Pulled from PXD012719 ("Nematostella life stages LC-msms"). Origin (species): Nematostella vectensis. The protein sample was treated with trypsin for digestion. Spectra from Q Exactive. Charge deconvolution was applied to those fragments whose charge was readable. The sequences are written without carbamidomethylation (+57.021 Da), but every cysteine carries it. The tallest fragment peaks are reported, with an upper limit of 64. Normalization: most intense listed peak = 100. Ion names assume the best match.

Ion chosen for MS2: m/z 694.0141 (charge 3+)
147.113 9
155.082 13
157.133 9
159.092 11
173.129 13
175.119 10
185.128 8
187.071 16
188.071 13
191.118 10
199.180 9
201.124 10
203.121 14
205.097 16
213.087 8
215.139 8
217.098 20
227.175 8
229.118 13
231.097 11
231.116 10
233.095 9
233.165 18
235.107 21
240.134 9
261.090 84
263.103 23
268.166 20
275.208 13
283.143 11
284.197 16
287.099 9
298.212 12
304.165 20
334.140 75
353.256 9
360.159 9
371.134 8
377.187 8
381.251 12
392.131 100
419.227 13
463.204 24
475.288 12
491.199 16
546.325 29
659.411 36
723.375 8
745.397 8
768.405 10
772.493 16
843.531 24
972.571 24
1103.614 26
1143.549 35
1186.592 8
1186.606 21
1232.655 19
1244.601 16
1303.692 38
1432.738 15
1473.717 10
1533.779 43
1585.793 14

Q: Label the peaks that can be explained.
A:
m/z 147.113: y1
m/z 275.208: y2
m/z 475.288: y4
m/z 546.325: y5
m/z 659.411: y6
m/z 772.493: y7
m/z 843.531: y8
m/z 972.571: y9
m/z 1103.614: y10
m/z 1232.655: y11
m/z 1303.692: y12
m/z 1432.738: y13
m/z 1533.779: y14
m/z 263.103: b2
m/z 235.107: a2
m/z 287.099: internal DGN
m/z 298.212: internal AIL

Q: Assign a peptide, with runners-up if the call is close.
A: FDGNITEAEMEAILAAEKK (almost certain, 99%)